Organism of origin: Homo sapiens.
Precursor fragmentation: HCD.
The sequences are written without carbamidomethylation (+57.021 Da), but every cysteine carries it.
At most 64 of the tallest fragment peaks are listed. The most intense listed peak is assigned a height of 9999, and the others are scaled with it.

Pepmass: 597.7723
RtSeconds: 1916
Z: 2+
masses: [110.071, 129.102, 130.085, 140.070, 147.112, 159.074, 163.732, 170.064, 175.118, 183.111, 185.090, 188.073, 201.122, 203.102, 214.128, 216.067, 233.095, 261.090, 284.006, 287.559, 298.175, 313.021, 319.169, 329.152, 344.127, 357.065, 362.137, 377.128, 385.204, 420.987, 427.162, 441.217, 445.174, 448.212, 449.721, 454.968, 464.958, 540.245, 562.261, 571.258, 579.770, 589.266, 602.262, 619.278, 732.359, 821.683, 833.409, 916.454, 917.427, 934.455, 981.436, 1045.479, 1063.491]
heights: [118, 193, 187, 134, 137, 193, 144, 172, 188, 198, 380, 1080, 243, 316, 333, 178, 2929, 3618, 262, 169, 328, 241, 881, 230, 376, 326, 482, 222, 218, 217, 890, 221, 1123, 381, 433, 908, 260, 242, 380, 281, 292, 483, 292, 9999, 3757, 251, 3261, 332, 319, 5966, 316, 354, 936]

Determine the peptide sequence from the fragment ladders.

Precursor m/z 597.7723 at 2+ works out to 1193.530 Da neutral mass.

y series, reading in from the C-terminus, initial value water plus a proton (19.018):
y1 175.118: +156.100 = R
y3 319.169: +144.051 = a gap (could be G + S, in either order)
y4 448.212: +129.043 = E
y5 562.261: +114.049 = N
y6 619.278: +57.017 = G
y7 732.359: +113.081 = L/I
y8 833.409: +101.050 = T
y9 934.455: +101.046 = T
y10 1063.491: +129.036 = E
Remaining mass between the last y ion and MH+: 131.05 = M

Starting from a proton (1.007), the b series reads from the N-terminus:
b2 261.090: +260.083 = a gap (could be E + M, in either order)
b3 362.137: +101.047 = T

These singly charged ions give only part of the sequence: METTLGNE<gap 144.051>R. L is written for L/I.

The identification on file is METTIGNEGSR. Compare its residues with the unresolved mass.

144.051: GS, 144.053 by calculation
Total: 1193.535 Da calculated, 1193.530 Da from the precursor.

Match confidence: firm, 99%
Peak identities: y1+ = 175.118 | int TT-H2O = 185.090 | int TT = 203.102 | a2+ = 233.095 | b2+ = 261.090 | y3+ = 319.169 | b3-H2O+ = 344.127 | b3+ = 362.137 | b4-H2O+ = 445.174 | y4+ = 448.212 | y5+ = 562.261 | precursor-NH3++ = 589.266 | y6+ = 619.278 | y7+ = 732.359 | y8+ = 833.409 | y9-H2O+ = 916.454 | y9-NH3+ = 917.427 | y9+ = 934.455 | y10-H2O+ = 1045.479 | y10+ = 1063.491